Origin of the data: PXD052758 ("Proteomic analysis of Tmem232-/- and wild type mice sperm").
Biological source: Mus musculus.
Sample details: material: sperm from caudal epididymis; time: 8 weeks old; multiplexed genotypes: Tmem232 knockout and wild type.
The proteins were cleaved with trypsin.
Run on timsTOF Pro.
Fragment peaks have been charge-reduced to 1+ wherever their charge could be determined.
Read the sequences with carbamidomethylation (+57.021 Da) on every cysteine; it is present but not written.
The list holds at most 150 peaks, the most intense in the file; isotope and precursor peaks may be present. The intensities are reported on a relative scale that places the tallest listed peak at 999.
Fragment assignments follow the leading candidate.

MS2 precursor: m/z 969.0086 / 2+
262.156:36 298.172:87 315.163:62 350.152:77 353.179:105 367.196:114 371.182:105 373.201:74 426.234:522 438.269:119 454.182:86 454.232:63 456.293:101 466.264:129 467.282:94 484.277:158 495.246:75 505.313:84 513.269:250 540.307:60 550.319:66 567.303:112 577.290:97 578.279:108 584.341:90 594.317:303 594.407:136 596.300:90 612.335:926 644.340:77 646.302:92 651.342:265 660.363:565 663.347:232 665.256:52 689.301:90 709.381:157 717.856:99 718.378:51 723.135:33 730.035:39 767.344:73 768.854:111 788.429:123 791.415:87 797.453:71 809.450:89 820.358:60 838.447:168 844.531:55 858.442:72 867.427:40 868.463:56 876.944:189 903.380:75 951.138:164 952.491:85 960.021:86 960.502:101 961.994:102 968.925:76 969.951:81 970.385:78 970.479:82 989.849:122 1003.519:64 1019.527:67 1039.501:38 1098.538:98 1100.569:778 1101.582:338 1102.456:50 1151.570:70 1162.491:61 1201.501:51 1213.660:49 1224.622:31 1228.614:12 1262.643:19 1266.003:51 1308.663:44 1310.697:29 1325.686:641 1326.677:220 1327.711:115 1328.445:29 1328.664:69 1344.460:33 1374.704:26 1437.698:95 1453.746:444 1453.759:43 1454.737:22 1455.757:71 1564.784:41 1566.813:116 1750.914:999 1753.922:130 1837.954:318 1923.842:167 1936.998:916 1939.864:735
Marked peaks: 262.156 -> y2+ +SR, 660.363 -> y6+, 788.429 -> y7+ +Q, 1003.519 -> y9+ +QS, 1100.569 -> y10+ +P, 1228.614 -> y11+ +Q, 1325.686 -> y12+ +P, 663.347 -> y12++, 1453.746 -> y13+ +Q, 1566.813 -> y14+ +I, 1750.914 -> y16+ +PS, 1837.954 -> y17+ +S, 484.277 -> b5+, 612.335 -> b6+ +Q, 709.381 -> b7+ +P, 1374.704 -> b13+, 858.442 -> y8-NH3+, 1308.663 -> y12-NH3+, 718.378 -> y13-H2O++, 353.179 -> b4-H2O+, 466.264 -> b5-H2O+, 584.341 -> a6+, 960.502 -> p-NH3++, 426.234 -> internal-PSIQ, 1101.582 -> y10+ isotope, 1454.737 -> y13+ isotope
Peptide candidates: {"VSPSIQPQPQSQPTSLSR": "confident"}
Formula: C82H137N25O29
Error: +0.6 ppm
Protein: Tensin-1 (Tns1, E9Q0S6)
Protein positions: 153-170
Organism: Mus musculus